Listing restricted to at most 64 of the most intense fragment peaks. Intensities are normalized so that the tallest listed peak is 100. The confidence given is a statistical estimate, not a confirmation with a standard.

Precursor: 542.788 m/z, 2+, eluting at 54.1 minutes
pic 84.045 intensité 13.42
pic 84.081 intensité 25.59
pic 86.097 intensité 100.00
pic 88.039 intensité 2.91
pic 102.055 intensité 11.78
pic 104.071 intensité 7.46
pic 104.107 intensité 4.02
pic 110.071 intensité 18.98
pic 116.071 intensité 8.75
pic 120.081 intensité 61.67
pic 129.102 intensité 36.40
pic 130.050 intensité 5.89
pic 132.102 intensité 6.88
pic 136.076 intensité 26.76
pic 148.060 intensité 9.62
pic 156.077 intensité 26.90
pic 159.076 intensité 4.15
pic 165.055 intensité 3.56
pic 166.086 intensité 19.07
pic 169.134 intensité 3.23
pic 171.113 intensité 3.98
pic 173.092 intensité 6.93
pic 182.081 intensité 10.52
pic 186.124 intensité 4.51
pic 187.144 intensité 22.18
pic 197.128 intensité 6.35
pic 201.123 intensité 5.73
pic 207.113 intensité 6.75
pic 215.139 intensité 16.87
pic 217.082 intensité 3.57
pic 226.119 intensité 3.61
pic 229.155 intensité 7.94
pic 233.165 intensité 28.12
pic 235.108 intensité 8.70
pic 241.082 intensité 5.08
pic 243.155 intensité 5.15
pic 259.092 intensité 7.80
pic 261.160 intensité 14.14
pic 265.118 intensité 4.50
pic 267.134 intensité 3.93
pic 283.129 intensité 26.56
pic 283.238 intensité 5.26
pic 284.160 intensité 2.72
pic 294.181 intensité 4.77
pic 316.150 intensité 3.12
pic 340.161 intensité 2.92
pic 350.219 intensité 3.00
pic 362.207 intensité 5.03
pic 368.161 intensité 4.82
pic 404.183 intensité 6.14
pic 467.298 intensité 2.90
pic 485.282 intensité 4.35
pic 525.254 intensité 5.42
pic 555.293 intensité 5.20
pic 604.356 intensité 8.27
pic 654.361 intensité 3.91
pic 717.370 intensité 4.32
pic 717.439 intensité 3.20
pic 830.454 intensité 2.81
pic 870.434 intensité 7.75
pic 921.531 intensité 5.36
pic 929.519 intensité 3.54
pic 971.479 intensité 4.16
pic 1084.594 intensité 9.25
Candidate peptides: {"ITSEVFNKF": "99%"}
Mods: none | Monoisotopic mass: 1083.5601 Da | Bonds covered: 6 of 8 | Observed mass: 1083.561 Da
Peak labels: 84.045 [imm E-H2O] | 84.081 [imm K-NH3] | 86.097 [imm L/I] | 102.055 [imm E] | 120.081 [imm F] | 166.086 [y1+] | 187.144 [a2+] | 197.128 [b2-H2O+] | 215.139 [b2+] | 284.160 [b3-H2O+] | 294.181 [y2+] | 316.150 [internal SEV] | 555.293 [y4+] | 654.361 [y5+] | 870.434 [y7+] | 971.479 [y8+]
Apparently also in the isolation window: YGFLHVIVH (2+), giving 156.077 [y1+] | 368.161 [b3+] | 467.298 [y4+] | 604.356 [y5+] | 717.370 [b6+] | 717.439 [y6+] | 830.454 [b7+] | 921.531 [y8+] | 929.519 [b8+]

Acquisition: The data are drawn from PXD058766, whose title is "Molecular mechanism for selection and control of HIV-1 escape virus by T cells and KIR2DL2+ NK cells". Organisms in this study: Homo sapiens and Human immunodeficiency virus 1. Experimental condition: strain: CD4.221-C*12:02; material: B lymphoblastoid cells; treatment: HIV-1 NL4-3 PolV472A infection; genotype: virus Pol V472A mutant; time: 3 days post infection; extract: HLA class I peptides (W6/32 immunoprecipitation); fraction: odd fraction pool. Prep note: protease digestion skipped. The spectra were recorded on Q Exactive HF.